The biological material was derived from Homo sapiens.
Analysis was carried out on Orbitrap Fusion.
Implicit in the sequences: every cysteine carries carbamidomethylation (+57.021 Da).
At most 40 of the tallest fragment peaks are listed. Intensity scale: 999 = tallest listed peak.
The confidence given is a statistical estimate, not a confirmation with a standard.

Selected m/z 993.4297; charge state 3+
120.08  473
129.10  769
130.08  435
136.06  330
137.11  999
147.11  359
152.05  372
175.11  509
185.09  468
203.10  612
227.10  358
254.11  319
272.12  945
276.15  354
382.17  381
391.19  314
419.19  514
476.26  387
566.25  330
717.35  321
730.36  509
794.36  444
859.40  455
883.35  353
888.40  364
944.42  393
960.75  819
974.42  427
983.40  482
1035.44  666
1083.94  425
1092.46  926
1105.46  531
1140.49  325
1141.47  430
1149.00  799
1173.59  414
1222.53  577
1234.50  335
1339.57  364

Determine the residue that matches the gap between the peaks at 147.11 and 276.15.
The match is glutamate (E): gap 129.04, residue mass 129.04.

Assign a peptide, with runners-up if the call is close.
  TTSFFLNSPEKEHQEMDEGS(ph)QSLEK | 95%

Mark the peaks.
immonium F (120.08), y_1-H2O (129.10), y_1-NH3 (130.08), y_1 (147.11), a_2 (175.11), b_2-H2O (185.09), b_2 (203.10), internal PE (227.10), b_3-H2O (272.12), y_2 (276.15), internal SFF (382.17), b_4-H2O (419.19), y_4 (476.26), b_5-H2O (566.25), y_7-H3PO4 (730.36), b_7-NH3 (794.36), b_15^2+ (888.40), parent-H3PO4^3+ (960.75), y_9-H3PO4 (974.42), y_18-H3PO4^2+ (1035.44), y_19-H3PO4^2+ (1092.46), y_20-H3PO4^2+ (1149.00), y_11-H3PO4 (1234.50)